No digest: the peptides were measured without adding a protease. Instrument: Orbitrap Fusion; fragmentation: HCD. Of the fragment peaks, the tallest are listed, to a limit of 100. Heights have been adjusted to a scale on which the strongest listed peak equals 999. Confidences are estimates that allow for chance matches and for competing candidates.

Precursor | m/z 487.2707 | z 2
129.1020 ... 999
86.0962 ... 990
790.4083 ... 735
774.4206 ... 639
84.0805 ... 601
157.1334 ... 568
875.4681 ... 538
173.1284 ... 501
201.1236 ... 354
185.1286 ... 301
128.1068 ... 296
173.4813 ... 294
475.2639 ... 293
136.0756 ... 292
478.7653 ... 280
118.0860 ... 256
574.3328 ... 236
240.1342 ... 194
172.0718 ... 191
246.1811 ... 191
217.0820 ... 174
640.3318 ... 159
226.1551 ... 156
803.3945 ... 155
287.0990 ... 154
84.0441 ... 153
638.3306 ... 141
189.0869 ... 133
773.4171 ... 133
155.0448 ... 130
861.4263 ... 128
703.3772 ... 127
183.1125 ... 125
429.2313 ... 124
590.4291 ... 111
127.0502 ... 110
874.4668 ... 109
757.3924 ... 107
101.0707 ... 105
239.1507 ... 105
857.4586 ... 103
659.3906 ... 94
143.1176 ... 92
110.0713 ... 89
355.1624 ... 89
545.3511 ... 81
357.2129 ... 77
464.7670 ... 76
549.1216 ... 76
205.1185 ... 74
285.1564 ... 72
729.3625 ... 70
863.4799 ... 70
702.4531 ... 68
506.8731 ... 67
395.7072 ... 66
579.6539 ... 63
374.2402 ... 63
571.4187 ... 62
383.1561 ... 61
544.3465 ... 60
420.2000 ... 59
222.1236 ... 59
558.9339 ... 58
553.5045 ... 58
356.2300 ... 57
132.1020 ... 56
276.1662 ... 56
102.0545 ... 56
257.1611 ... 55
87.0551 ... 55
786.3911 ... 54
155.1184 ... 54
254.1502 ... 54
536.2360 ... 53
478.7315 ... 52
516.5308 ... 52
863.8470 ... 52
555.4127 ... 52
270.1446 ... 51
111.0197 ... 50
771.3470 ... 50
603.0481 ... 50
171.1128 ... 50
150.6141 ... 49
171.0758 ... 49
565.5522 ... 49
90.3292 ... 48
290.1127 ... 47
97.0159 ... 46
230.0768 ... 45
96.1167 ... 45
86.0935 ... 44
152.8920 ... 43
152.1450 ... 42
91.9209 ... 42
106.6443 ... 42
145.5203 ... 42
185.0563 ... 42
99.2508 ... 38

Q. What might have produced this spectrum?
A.
  VTDNGLQKV: 99%

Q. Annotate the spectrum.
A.
| m/z | ion |
|---|---|
| 86.10 | immonium L/I |
| 84.08 | immonium K-NH3 |
| 173.13 | a2 |
| 201.12 | b2 |
| 118.09 | y1 |
| 246.18 | y2 |
| 287.10 | internal-DNG |
| 84.04 | immonium Q-NH3 |
| 773.42 | y7 |
| 183.11 | b2-H2O |
| 874.47 | y8 |
| 101.07 | immonium Q |
| 357.21 | y3-NH3 |
| 285.16 | internal-NGL |
| 374.24 | y3 |
| 544.35 | y5 |
| 356.23 | y3-H2O |
| 87.06 | immonium N |

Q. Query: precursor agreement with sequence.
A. Taking 487.2693 as the calculated m/z, the error equals +2.9 ppm.